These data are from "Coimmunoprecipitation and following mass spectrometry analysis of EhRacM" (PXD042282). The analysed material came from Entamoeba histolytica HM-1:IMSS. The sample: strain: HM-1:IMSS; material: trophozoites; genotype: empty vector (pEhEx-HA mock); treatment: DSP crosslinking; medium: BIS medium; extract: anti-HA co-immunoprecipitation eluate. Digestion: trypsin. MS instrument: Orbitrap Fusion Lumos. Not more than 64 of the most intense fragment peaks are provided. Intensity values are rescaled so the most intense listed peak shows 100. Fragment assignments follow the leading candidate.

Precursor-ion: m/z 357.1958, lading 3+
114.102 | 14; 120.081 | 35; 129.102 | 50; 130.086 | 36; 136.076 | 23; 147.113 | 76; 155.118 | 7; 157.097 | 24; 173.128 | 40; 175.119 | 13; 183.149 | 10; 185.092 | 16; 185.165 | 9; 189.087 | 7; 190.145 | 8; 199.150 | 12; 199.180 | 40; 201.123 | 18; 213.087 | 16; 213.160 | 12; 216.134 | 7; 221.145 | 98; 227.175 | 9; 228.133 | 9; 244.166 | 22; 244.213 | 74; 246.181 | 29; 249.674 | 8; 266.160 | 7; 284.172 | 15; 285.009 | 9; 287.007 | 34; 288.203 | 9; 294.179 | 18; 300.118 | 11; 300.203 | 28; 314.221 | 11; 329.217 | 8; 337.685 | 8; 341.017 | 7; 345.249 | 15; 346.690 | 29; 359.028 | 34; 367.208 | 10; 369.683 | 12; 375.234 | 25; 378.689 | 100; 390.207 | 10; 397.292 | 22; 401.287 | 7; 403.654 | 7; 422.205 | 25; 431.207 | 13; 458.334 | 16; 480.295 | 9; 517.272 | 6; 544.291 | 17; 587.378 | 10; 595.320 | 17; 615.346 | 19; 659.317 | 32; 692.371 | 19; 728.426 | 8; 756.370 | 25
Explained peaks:
y1: 147.11
y2: 284.17
y3: 431.21
y4: 544.29
y5: 659.32
y6: 756.37
y6²⁺: 378.69
y7²⁺: 422.21
b2: 227.18
y1-H2O: 129.10
y1-NH3: 130.09
y2-H2O: 266.16
y3-CH4SO: 367.21
y4-CH4SO: 480.30
y5-CH4SO: 595.32
y6-CH4SO: 692.37
y6-CH4SO²⁺: 346.69
y6-H2O²⁺: 369.68
y7-CH4SO²⁺: 390.21
a2: 199.18
int. SPD: 300.12
Call: ILSPDIM(+15.99)HK (0.99)
PTMs: oxidation on M7
Chemical formula: C47H80N12O14S
Monoisotopic mass: 1068.5638 Da
Precursor error: +1.7 ppm
Explained intensity: 41%
Bonds covered: 7 of 8
Protein match: Acetyl-CoA synthetase, putative (EHI_178960, C4LUV9)
Protein positions: 526-534
Species: Entamoeba histolytica
Precursor neutral mass: 1068.566 Da
Order not fixed by the main ion series: none